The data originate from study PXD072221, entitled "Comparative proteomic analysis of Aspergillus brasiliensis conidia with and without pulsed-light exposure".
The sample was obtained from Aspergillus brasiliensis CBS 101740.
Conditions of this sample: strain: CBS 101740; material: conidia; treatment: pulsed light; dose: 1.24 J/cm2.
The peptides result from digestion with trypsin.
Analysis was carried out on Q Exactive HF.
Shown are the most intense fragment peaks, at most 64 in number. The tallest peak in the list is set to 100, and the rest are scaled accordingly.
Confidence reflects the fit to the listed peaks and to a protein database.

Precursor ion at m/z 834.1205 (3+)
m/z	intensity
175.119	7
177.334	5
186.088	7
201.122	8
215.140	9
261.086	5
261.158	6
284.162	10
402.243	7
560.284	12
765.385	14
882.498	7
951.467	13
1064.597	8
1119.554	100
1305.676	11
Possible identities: {"ELKLPVSDVTISVPAWFTDVQR": 0.90}
Modified residues: none
Chemical formula: C115H182N28O34
Monoisotopic mass: 2499.3373 Da
Share of listed intensity explained: 90%
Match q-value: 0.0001
Protein match: Uncharacterized protein (ASPBRDRAFT_671211, A0A1L9UPN0)
Protein positions: 131-152
Neutral mass: 2499.340 Da
Ion assignments: y1 175.119; int. VT 201.122; a2 215.140; int. PVS 284.162; y3 402.243; y9++ 560.284; y6 765.385; b8 882.498; y7 951.467; b10-H2O 1064.597; y9 1119.554; y11 1305.676